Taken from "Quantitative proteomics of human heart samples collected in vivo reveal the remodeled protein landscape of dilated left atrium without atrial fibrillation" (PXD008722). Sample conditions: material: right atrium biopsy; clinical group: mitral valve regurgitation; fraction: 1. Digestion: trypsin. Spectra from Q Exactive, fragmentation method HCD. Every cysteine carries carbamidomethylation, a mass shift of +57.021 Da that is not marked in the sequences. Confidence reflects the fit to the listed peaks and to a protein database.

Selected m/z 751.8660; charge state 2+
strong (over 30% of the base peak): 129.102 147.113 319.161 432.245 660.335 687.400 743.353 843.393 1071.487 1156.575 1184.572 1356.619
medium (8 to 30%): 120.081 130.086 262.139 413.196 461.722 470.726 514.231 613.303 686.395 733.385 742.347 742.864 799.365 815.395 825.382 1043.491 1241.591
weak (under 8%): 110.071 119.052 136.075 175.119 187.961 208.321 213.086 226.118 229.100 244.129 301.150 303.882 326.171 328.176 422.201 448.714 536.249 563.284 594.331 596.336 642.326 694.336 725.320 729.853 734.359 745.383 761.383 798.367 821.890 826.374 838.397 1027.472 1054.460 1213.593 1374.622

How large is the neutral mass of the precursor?
By the relation M = (m/z − 1.00728) × 2, M is 1501.717 Da.

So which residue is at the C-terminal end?
Residue: lysine (K).

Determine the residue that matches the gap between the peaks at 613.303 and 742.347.
Gap 129.044: glutamate (E), residue mass 129.043.

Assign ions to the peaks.
b10 at 1071.49; y3 at 319.16; b8 at 843.39; b11 at 1184.57; a11 at 1156.58; b13 at 1356.62; y4 at 432.25; y1 at 147.11; precursor-NH3 2+ at 743.35; y6 at 660.34; y1-H2O at 129.10; a10 at 1043.49; y2 at 262.14; b7 at 742.35; b12 at 1241.59; y1-NH3 at 130.09; precursor-H2O 2+ at 742.86; a8 at 815.40; b9-H2O 2+ at 461.72; b8-H2O at 825.38; b8-H2O 2+ at 413.20; b9 2+ at 470.73; internal PMIGD at 514.23; b6 at 613.30; b8 2+ at 422.20; b8-NH3 at 826.37; y7 at 761.38; internal PM at 229.10; y5 at 563.28; b10-NH3 at 1054.46; b7-NH3 at 725.32; y2-H2O at 244.13; a12 at 1213.59; y6-H2O at 642.33; y3-H2O at 301.15; b10 2+ at 536.25

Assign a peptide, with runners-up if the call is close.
{"RVGNGEETPMIGDK": "firm"}

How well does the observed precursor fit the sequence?
Against the calculated m/z of 751.8670, the error is -1.4 ppm.

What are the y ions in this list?
y1, y2, y3, y4, y5, y6 and y7.

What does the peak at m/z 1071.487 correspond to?
At m/z 1071.487: b10, corresponding to the first 10 residues (RVGNGEETPM), charge 1+.

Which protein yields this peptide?
Peptidyl-prolyl cis-trans isomerase FKBP5 (FKBP5, Q13451), residues 39 to 52.